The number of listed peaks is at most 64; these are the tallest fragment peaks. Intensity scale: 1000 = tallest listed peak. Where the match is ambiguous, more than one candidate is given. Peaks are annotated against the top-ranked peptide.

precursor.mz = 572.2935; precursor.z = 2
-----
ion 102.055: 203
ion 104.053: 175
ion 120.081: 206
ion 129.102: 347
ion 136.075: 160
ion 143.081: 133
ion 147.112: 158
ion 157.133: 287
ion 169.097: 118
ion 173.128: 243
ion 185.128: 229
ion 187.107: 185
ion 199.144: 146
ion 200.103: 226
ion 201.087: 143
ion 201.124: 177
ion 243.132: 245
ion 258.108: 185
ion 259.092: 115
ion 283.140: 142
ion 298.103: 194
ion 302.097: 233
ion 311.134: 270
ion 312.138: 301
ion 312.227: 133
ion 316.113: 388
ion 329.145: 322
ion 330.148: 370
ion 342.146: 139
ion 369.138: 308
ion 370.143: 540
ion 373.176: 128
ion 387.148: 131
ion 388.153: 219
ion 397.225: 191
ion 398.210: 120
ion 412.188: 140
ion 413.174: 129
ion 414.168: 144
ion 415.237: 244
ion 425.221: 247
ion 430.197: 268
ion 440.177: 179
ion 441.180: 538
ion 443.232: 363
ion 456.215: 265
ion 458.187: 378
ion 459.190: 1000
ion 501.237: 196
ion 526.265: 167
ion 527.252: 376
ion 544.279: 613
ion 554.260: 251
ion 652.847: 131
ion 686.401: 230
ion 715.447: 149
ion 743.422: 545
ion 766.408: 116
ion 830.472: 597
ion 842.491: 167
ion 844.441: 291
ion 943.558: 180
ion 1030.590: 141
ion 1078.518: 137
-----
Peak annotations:
102.055  imm. E
104.053  imm. M
302.097  b3+
440.177  b5-H2O+
458.187  b5+
686.401  y6+
743.422  y7+
842.491  y8+
First choice: DGEVGPIMLGR (prob. 0.90)
Modifications: none
Molecular formula: C48H82N14O16S
Precursor mass error: -2.6 ppm
Intensity explained: 13%
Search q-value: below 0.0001
Source protein: Urocanate hydratase (hutU, A0A7L5EGG1)
Residues: 518-528
Measured neutral mass: 1142.572 Da
Residues whose order the peaks leave open: D1-E3, P6-R11

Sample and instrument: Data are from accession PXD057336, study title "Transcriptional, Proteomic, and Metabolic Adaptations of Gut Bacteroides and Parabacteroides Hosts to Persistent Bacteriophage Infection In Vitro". Protein digestion was performed with trypsin. The spectra come from Orbitrap Exploris 480, and fragmentation was by HCD.